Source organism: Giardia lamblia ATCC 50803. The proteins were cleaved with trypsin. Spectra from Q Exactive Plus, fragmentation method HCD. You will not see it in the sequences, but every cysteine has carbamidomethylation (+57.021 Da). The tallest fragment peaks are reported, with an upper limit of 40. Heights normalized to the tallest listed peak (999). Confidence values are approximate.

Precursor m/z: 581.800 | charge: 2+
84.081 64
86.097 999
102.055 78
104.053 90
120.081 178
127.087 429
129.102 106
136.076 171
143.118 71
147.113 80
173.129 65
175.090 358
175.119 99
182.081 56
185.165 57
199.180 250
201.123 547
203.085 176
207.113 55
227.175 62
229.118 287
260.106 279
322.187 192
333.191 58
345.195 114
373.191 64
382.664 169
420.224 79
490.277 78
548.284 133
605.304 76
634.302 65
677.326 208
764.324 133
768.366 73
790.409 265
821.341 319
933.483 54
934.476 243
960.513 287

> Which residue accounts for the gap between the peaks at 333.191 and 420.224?
The observed gap, 87.033, agrees with the residue mass of serine (S), 87.032.

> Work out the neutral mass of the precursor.
The expression (m/z − 1.00728) × 2 evaluates to 1161.585 Da.

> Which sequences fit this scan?
AMGLIEGASWK, probability 99%

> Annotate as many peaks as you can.
84.081: Imm-K-NH3, 86.097: Imm-L/I, 102.055: Imm-E, 104.053: Imm-M, 129.102: y1-H2O, 147.113: y1, 175.090: a2, 199.180: internal LI-CO, 203.085: b2, 227.175: internal LI, 260.106: b3, 333.191: y2, 345.195: a4, 373.191: b4, 420.224: y3, 548.284: y5, 677.326: y6, 790.409: y7, 960.513: y9

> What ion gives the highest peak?
m/z 86.097 corresponds to Imm-L/I, i.e. the immonium ion of leucine or isoleucine.

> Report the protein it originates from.
START domain-containing protein (GL50803_0016717, A8BE80, Giardia intestinalis), residues 27 to 37.

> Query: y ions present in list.
y1, y2, y3, y5, y6, y7 and y9.